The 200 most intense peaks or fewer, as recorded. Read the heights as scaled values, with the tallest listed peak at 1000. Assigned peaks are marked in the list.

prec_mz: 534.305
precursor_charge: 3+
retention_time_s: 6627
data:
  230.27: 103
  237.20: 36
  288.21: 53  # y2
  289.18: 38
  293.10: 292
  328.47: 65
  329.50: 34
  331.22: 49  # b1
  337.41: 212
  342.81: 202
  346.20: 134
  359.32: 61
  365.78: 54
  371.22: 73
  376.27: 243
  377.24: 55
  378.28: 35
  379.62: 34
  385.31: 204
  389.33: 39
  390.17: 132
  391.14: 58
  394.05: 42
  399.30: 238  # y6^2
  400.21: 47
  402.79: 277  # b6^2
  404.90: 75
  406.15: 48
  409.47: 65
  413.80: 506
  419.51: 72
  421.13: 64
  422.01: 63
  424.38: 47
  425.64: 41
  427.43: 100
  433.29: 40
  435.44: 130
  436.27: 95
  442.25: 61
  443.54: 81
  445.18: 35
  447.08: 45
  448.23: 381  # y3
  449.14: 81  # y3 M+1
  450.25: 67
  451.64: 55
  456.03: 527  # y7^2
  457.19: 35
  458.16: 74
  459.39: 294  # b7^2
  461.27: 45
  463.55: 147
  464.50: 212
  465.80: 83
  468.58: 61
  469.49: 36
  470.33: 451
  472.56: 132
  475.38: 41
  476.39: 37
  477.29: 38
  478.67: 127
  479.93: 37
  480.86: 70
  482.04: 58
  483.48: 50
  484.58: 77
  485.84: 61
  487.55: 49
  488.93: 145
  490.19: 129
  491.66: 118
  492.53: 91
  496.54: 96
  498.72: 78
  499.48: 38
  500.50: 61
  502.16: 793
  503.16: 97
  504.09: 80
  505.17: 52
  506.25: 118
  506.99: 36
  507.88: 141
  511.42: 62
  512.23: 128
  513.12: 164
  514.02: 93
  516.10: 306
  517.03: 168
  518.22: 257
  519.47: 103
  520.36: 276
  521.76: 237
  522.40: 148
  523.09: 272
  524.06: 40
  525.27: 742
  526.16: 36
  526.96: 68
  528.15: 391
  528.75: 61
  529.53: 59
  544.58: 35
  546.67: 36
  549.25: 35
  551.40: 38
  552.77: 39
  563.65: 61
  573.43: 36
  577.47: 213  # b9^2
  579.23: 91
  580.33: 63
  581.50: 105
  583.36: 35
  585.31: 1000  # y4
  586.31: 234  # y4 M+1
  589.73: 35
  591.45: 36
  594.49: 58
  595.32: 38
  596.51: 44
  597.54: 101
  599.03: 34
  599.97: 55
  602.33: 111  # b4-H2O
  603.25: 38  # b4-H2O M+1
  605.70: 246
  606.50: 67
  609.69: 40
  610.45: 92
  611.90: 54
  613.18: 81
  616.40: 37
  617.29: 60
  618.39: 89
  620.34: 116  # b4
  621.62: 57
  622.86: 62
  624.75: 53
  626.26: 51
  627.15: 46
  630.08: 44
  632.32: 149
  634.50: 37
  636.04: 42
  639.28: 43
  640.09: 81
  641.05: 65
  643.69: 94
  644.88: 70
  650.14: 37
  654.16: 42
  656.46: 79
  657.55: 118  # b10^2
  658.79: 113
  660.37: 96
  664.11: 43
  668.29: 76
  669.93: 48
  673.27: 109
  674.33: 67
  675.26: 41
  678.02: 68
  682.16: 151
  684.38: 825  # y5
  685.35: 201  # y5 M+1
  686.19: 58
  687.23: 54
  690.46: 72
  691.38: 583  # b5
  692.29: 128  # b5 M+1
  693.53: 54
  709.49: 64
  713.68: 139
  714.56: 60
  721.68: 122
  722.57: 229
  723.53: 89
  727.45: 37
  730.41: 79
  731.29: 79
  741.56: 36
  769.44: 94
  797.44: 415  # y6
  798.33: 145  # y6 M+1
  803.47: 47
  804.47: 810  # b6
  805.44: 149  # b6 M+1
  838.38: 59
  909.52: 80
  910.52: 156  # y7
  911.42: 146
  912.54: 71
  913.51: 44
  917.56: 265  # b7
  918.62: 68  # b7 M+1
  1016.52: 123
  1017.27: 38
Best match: [TMT6plex]-TTTSAIIVHC[Carbamidomethyl]LR - 0.99
Molecular formula: C66[13C]4H122N19[15N]O20S
Calculated mass: 1599.8970 Da
Explained intensity: 31%
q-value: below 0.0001
Observed mass: 1599.893 Da
Order taken from the database: T2-S4, L11-R12

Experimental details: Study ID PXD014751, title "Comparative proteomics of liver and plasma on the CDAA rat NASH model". The sample was prepared from Rattus norvegicus. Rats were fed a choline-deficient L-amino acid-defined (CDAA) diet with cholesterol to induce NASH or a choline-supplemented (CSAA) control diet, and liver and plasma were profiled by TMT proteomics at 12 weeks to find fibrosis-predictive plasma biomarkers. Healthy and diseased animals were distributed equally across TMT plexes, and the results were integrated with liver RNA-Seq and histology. The sample: strain: Han Wistar (RjHan:WI); time: 12 weeks on diet; diet: CDAA and CSAA animals mixed in one TMT plex. Proteins were subjected to digestion with trypsin. Mass spectrometer: Orbitrap Fusion Lumos. Fragmentation method: CID. Low-resolution MS/MS; allow 0.5 m/z on fragment masses.